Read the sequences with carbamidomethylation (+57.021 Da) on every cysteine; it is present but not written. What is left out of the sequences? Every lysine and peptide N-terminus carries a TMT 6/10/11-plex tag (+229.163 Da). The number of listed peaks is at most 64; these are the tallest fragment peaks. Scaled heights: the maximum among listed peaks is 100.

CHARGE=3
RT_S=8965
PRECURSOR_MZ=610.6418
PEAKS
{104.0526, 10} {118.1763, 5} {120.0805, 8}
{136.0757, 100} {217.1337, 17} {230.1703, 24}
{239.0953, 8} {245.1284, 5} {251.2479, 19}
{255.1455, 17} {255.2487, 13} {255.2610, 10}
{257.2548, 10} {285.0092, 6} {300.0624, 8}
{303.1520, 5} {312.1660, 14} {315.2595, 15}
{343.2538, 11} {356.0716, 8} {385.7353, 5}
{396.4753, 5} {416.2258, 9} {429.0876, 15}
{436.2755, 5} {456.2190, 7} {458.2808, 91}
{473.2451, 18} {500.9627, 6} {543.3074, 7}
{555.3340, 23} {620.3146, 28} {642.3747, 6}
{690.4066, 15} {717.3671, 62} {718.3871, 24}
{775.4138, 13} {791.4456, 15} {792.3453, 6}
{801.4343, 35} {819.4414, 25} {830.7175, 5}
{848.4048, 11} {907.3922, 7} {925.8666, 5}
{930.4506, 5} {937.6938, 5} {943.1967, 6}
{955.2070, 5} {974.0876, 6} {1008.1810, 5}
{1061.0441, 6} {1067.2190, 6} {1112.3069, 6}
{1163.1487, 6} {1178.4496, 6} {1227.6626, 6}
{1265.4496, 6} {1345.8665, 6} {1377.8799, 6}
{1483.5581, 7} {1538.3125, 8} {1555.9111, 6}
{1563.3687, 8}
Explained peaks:
- 416.2258: y4
- 473.2451: y5 +G
- 620.3146: y6 +F
- 717.3671: y7 +P
- 848.4048: y8 +M
- 343.2538: b1 +I
- 458.2808: b2 +D
- 555.3340: b3 +P
- 819.4414: b5 +YT
- 255.1455: y2-17
- 312.1660: y3-17
- 456.2190: y5-17
- 801.4343: b5-18
- 315.2595: a1
- 791.4456: a5
- 217.1337: internal PF-28
- 245.1284: internal PF
- 104.0526: M immonium
- 120.0805: F immonium
- 136.0757: Y immonium
- 230.1703: whole tag
Call: IDPYTYMPFGSGPR
Chance of being right: 0.99
Modified residues: only the fixed ones; Molecular formula: C82[13C]4H125N18[15N]O23S; Explained intensity: 62%; Protein: unspecific monooxygenase (A0A3Q2DIY1); Location: 75-88; Taxon: Cyprinodon variegatus; Measured neutral mass: 1828.904 Da

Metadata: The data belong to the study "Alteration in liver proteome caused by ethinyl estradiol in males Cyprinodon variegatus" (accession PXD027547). In terms of species, the sample is from Cyprinodon variegatus. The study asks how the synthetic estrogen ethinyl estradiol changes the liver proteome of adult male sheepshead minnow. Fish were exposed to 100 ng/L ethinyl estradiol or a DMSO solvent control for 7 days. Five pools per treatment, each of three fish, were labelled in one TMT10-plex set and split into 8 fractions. Sample conditions: run type: fraction series; material: liver; sex: male; TMT mix: 5 ethinyl estradiol 100 ng/L pools and 5 solvent control (DMSO) pools; time: 7 days exposure. Digest: trypsin. The peptides were measured on LTQ Orbitrap Elite.